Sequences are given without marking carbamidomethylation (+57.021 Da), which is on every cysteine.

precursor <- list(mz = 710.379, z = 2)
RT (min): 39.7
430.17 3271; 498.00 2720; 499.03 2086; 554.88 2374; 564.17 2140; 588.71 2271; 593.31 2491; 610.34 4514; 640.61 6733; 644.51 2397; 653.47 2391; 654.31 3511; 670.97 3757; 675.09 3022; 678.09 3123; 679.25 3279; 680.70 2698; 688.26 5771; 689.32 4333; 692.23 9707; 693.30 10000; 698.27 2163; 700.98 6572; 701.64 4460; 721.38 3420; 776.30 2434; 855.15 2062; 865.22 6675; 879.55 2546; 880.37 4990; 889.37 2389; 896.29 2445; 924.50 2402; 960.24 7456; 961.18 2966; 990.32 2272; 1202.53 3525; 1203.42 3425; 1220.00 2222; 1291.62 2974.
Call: KWDTISTAIAN[Deamidated]AK [95%]
Formula: C63H102N16O21
Theoretical neutral mass: 1418.7405 Da
Cleavages seen: 6 of 12
Fragment ions: y7+ 689.32, y8+ 776.30, y9+ 889.37, y10+ 990.32, y12+ 1291.62, b3+ 430.17, b5+ 644.51, b11+ 1202.53, precursor-H2O++ 700.98

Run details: Digested with trypsin. Ions fragmented via CID. Fragment masses are of low resolution, good to about 0.5 m/z.